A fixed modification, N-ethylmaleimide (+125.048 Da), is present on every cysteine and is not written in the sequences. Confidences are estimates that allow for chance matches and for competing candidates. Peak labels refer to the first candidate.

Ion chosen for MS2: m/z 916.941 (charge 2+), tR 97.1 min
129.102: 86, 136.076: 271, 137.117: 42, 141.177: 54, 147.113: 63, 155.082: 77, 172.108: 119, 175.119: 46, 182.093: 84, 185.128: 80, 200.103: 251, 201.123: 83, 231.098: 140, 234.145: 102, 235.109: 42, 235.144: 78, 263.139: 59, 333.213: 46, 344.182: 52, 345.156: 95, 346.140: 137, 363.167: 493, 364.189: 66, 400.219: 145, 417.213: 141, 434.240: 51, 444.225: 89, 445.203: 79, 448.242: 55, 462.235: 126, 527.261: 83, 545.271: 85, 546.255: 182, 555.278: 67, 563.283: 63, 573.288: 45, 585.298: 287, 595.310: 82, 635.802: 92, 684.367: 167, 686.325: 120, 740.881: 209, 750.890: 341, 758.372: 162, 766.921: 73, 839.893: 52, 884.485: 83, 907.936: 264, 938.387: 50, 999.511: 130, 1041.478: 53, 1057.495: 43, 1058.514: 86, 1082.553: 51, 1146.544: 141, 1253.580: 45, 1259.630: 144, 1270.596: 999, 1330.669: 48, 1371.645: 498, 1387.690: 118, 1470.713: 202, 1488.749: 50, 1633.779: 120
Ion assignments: y1 147.11 | y2 234.15 | y3 333.21 | y4 448.24 | y5 595.31 | y6 758.37 | y9 1058.51 | y11 1270.60 | y11^2+ 635.80 | y12 1371.65 | y12^2+ 686.33 | y13 1470.71 | y14 1633.78 | b2 200.10 | b3 363.17 | b4 462.24 | b5 563.28 | y1-H2O 129.10 | y11-NH3 1253.58 | b2-H2O 182.09 | b3-H2O 345.16 | b3-NH3 346.14 | b4-H2O 444.23 | b5-H2O 545.27 | b5-NH3 546.26 | b10-H2O 1057.50 | a2 172.11 | a4 434.24 | precursor-H2O^2+ 907.94 | internal VT 201.12 | internal AY 235.11 | internal YV-CO 235.14 | internal YV 263.14 | internal YVT 364.19 | Imm-Y 136.08
Sequences that fit: {"QAYVTPDNSVYFDVSK": "99%"}
Matched intensity: 64% | Taxon: Drosophila melanogaster | Neutral mass: 1831.867 Da | Order not fixed by the main ion series: Q1-A2, P6-D7, N8-V10

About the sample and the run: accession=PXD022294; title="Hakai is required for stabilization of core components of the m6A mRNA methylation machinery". The biological material was derived from Drosophila melanogaster. Recorded for this sample: strain: S2R+; material: cells; silac mix: Hakai knockdown (heavy) vs lacZ control knockdown (light), forward. Proteins were digested with trypsin. Instrument and fragmentation method: Q Exactive Plus, HCD.